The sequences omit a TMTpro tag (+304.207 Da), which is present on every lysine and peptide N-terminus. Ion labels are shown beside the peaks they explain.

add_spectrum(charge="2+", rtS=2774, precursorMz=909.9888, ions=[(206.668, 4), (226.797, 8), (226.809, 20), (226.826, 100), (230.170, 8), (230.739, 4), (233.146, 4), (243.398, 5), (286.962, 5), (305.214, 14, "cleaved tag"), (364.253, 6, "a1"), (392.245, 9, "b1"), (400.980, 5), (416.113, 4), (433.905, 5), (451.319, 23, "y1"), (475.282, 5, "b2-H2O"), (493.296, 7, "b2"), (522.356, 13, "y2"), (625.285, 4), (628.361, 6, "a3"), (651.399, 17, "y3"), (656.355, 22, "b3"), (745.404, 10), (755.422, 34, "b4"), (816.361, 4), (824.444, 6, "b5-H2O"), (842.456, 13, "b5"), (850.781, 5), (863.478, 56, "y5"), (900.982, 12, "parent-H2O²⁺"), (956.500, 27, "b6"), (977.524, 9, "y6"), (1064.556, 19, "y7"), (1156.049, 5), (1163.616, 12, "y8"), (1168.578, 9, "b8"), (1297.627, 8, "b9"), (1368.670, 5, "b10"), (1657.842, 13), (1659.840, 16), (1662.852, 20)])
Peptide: STYVSNPDEAK (prob. 99%)
Mods: only the fixed ones
Molecular formula: C67[13C]14H129N15[15N]4O27
Monoisotopic mass: 1817.9656 Da
Error: -1.4 ppm
Explained intensity: 57%
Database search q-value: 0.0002
Protein: Penicillin-binding protein (Bd2460, Q6MKD9)
Residues: 2-12
Measured neutral mass: 1817.963 Da
Order not shown by the fragments: P7-D8

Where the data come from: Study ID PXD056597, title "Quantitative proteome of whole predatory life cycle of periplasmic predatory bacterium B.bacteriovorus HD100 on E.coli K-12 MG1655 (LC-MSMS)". The specimen is from Bdellovibrio bacteriovorus HD100. The sample: strain: HD100 and K-12 MG1655; material: cell pellet; genotype: wild type; medium: Ca/HEPES buffer. Peptides were produced with trypsin as the protease. Note that the instrument was Orbitrap Fusion Lumos.